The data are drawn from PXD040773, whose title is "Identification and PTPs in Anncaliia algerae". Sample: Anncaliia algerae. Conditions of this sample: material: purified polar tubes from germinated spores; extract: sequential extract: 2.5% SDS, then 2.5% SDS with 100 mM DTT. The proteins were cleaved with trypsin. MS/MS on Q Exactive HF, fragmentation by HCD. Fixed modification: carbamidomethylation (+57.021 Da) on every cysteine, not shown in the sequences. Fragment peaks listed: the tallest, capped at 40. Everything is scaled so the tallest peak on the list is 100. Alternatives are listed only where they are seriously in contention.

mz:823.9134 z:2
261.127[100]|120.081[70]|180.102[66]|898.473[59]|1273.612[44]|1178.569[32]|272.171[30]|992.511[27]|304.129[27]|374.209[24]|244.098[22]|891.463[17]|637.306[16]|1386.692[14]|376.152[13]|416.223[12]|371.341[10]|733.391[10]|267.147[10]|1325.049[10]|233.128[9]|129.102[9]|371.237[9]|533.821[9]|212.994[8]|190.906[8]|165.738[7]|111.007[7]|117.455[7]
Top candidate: IM(ox)LPYDPTGINGPSR (confidence 0.90)
Elemental formula: C72H115N19O23S; Precursor error: -0.7 ppm; Bonds covered: 4 of 14; Protein match: 40S ribosomal protein S3 (H312_02565, A0A059EYZ1); Residues whose order the peaks leave open: I1-M2, P4-D6, P7-N11, G12-R15
What each peak is:
- a2, 233.128
- b2, 261.127
- b3, 374.209
- y4, 416.223
- y12(2+), 637.306
- y9, 898.473
- y12, 1273.612
- y13, 1386.692
Probably co-isolated: SSFFGETSANTFVPR, charge 2, m/z 823.89; its peaks: y2 272.171, y3 371.237, y6 733.391, y8 891.463, y9 992.511, y11 1178.569